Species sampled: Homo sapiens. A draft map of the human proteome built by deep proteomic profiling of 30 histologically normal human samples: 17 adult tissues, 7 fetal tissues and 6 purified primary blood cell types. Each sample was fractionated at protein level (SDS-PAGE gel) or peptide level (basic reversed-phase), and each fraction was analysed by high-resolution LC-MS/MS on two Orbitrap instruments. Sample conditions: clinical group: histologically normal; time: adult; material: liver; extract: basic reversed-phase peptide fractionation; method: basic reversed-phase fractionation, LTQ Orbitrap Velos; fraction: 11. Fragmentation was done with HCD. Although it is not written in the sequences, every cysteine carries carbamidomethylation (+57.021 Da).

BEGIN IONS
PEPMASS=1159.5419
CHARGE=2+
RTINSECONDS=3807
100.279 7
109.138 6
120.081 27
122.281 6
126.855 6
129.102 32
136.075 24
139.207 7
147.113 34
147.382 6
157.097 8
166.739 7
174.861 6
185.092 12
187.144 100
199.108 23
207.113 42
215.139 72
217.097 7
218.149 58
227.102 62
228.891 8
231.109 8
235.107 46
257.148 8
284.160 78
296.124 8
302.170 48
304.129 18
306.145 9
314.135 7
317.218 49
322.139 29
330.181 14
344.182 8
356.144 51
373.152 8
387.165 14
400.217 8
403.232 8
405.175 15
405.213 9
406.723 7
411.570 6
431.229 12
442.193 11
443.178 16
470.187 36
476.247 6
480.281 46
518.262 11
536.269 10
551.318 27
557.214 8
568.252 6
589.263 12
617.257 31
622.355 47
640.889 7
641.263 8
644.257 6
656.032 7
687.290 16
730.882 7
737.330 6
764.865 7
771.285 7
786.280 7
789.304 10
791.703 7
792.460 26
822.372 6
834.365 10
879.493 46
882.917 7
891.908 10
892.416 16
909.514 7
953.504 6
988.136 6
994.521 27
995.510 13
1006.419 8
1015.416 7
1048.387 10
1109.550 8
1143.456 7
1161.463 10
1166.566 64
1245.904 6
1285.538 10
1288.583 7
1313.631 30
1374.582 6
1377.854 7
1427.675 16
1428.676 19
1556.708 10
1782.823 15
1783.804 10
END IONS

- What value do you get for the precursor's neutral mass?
  The value is 2317.069 Da, the product of (m/z − 1.00728) and 2.

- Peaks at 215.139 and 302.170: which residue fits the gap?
  The gap amounts to 87.031; the matching residue is serine (S) at residue mass 87.032.

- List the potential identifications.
  1. TLSFSPEENFGDDSGLAAYVAK (99%)

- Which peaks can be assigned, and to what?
  - 120.081: immonium F
- 129.102: y1-18
- 136.075: immonium Y
- 147.113: y1
- 157.097: SP-28 internal
- 185.092: SP internal
- 187.144: a2
- 199.108: PE-28 internal
- 207.113: SF-28 internal
- 215.139: b2
- 217.097: SF-18 internal
- 218.149: y2
- 227.102: PE internal
- 235.107: SF internal
- 284.160: b3-18
- 296.124: SPE-18 internal
- 302.170: b3
- 304.129: SFS-18 internal
- 306.145: AAY internal
- 314.135: SPE internal
- 317.218: y3
- 322.139: SFS internal
- 356.144: PEE internal
- 405.213: AAYV internal
- 431.229: b4-18
- 443.178: SPEE internal
- 470.187: PEEN internal
- 480.281: y4
- 518.262: b5-18
- 536.269: b5
- 551.318: y5
- 617.257: PEENF internal
- 622.355: y6
- 792.460: y8
- 879.493: y9
- 891.908: y17^2+
- 892.416: y17^2+ 13C
- 994.521: y10
- 1109.550: y11
- 1166.566: y12
- 1313.631: y13
- 1427.675: y14
- 1428.676: y14 13C
- 1556.708: y15
- 1782.823: y17